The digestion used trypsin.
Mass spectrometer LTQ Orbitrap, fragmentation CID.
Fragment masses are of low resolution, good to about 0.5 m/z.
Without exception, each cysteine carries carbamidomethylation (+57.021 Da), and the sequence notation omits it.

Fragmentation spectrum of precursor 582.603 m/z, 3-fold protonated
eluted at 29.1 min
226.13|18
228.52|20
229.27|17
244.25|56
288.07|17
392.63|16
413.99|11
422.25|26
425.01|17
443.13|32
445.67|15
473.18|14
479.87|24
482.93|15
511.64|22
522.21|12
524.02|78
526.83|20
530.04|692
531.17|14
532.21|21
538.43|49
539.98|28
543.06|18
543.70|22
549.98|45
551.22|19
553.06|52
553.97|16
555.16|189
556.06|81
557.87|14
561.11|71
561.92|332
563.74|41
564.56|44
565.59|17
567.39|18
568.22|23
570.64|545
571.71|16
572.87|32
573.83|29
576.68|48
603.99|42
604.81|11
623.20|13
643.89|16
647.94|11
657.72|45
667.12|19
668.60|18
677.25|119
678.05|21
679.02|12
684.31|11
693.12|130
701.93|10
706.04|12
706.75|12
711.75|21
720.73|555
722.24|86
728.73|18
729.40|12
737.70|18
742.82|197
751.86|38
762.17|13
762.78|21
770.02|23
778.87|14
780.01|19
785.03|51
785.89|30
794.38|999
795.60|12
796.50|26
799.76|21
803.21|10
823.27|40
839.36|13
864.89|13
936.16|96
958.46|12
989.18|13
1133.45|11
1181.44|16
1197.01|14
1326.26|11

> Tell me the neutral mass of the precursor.
It comes to 1744.787 Da, via (m/z − 1.00728) × 3.

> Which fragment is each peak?
244.25 → y(2)
422.25 → y(7) 2+
479.87 → y(8) 2+
603.99 → y(10) 2+
677.25 → y(11) 2+
720.73 → y(12) 2+
794.38 → y(13) 2+
530.04 → y(13) 3+
563.74 → y(14) 3+
751.86 → b(13) 2+
443.13 → b(8)-H2O 2+
657.72 → b(11)-H2O 2+
693.12 → b(12)-H2O 2+
742.82 → b(13)-H2O 2+
576.68 → parent-H2O 3+

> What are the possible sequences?
1. GTFSM(+15.99)TFDHYEAVPK: almost certain

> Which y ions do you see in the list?
y2, y7, y8, y10, y11, y12, y13 and y14.

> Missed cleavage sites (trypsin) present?
Zero.

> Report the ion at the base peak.
m/z 794.38 corresponds to y(13) 2+, i.e. the last 13 residues (FSMTFDHYEAVPK), charge 2+.

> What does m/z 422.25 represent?
At m/z 422.25 the ion is y(7) 2+, which denotes the last 7 residues (HYEAVPK), charge 2+.